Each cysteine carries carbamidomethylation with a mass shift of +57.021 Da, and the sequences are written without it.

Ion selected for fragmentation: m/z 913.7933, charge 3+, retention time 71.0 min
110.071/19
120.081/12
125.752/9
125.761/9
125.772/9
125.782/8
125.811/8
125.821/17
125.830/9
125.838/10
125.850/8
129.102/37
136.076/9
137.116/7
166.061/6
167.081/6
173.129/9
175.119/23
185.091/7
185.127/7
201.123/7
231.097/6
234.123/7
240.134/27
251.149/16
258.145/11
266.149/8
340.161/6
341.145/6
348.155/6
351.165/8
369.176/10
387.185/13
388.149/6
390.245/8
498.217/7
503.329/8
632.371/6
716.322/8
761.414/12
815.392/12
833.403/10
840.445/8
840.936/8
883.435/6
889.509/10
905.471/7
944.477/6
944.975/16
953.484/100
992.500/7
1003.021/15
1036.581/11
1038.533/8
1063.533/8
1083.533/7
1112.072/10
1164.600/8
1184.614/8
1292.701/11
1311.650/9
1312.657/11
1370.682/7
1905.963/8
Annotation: 953.484 -> y16++, 240.134 -> b2-H2O+, 175.119 -> y1+, 944.975 -> y16-NH3++, 1003.021 -> y17++, 387.185 -> b3+, 761.414 -> y6+, 815.392 -> b7-H2O+, 120.081 -> immonium F, 258.145 -> b2+, 1036.581 -> y8+, 1292.701 -> y10+, 833.403 -> b7+, 369.176 -> b3-H2O+, 889.509 -> y7+, 1112.072 -> y19++, 173.129 -> internal IS-CO, 503.329 -> y4+, 1038.533 -> y18++, 1905.963 -> y16+, 390.245 -> y3+, 716.322 -> b6-H2O+, 840.445 -> y14++, 201.123 -> internal IS, 185.091 -> b3-H2O++, 498.217 -> b4-H2O+, 341.145 -> internal PEN, 632.371 -> y5+, 348.155 -> internal EFA, 944.477 -> y16-H2O++
Sequence: EKEEFAVPENSSVQQFKEEISKR as its M+1 isotope (90%)
Monoisotopic mass: 2737.3559 Da
From protein: Ubiquilin-1 (UBQLN1, Q9UMX0)
Location: 46-68
Species: Homo sapiens

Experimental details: Organism: Homo sapiens. Sample details: material: Burkitt lymphoma cells; extract: whole proteome; method: Q Exactive LC-MS/MS. The digesting enzyme was trypsin. These are HCD spectra.